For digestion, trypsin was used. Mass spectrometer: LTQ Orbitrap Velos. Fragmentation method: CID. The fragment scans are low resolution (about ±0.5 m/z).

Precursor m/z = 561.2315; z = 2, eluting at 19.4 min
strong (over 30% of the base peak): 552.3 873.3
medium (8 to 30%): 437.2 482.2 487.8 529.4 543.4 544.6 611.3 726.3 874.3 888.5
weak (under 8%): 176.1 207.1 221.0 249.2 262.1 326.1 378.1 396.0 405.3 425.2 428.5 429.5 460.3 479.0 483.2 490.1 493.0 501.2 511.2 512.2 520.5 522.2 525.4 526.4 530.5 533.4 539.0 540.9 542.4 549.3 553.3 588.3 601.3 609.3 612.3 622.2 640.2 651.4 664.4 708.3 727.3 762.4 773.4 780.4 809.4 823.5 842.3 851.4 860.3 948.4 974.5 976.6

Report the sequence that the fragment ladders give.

Neutral mass 1120.448 Da (precursor m/z 561.2315, 2+).

The y ions, taken from the C-terminus, build up from water plus a proton (19.018):
y2 262.1: +243.1 = a gap (could be D + K/Q, or E + N, or G + W, or R + S, in either order)
y3 425.2: +163.1 = Y
y4 482.2: +57.0 = G
y5 611.3: +129.1 = E
y6 726.3: +115.0 = D
y7 873.3: +147.0 = a mass that would fit F, or M(+15.99)
y8 974.5: +101.2 = T
Step from the final y ion to the whole peptide (MH+): 147.0 = F

Stepping through the b ions from the N-terminus, beginning from a proton (1.007):
b2 249.2: +248.2 = a gap (could be F + T, or M(+15.99) + T, in either order)
b4 511.2: +262.0 = a gap (could be D + F, or D + M(+15.99), or M + M, or V + Y, in either order)
b5 640.2: +129.0 = E
b7 860.3: +220.1 = a gap (could be G + Y, in either order)
How far from the last b ion to MH+ minus water? 243.1 = a gap (could be D + K/Q, or E + N, or G + W, or R + S, in either order)

The steps fix FT<147.0>DEGY<243.1>, where a mass stands for residues that they leave open.

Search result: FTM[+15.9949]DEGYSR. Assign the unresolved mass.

M[+15.9949] weighs 147.035, for the gap of 147.0.
SR weighs 243.133, for the gap of 243.1.
The peptide's calculated mass is 1120.450 Da.

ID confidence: high, 99%
Ions assigned:
* 221.0 = a2
* 249.2 = b2
* 262.1 = y2
* 378.1 = b3-H2O
* 425.2 = y3
* 437.2 = y7++
* 482.2 = y4
* 487.8 = y8++
* 511.2 = b4
* 512.2 = b4 isotope
* 552.3 = precursor-H2O++
* 611.3 = y5
* 622.2 = b5-H2O
* 640.2 = b5
* 708.3 = y6-H2O
* 726.3 = y6
* 727.3 = y6 isotope
* 842.3 = b7-H2O
* 860.3 = b7
* 873.3 = y7
* 874.3 = y7 isotope
* 974.5 = y8